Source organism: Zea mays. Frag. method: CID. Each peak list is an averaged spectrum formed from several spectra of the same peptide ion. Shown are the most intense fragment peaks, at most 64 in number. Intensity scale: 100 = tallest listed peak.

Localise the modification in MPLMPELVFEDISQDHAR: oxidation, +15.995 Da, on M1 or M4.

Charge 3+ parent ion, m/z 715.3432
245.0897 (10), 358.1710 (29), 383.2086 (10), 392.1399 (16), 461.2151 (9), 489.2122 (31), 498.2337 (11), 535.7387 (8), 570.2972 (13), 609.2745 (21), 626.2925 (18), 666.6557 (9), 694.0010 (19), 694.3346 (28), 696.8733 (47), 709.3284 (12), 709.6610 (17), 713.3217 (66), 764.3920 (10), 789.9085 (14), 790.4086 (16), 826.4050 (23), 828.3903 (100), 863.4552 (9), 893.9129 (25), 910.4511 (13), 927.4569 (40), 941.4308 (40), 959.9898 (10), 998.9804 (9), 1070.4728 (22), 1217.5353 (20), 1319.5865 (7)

The modification sits at M1, so the peptide is M(ox)PLMPELVFEDISQDHAR. What is seen for b2 at 245.0897, b3 at 358.1710 and y15^2+ at 893.9129 fits M1 and does not fit M4.

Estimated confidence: 0.99
Peaks accounted for:
mz,ion
828.3903,b7
713.3217,y6
927.4569,b8
941.4308,y8
489.2122,b4
358.1710,b3
694.3346,parent-CH4SO^3+ isotope
893.9129,y15^2+
826.4050,y7
1070.4728,y9
609.2745,y10^2+
1217.5353,y10
694.0010,parent-CH4SO^3+
626.2925,y5
709.6610,parent-NH3^3+
392.1399,internal-FED
709.3284,parent-H2O^3+
498.2337,y4
383.2086,y3
764.3920,b7-CH4SO
245.0897,b2
863.4552,b8-CH4SO
998.9804,y17^2+
461.2151,a4
535.7387,y9^2+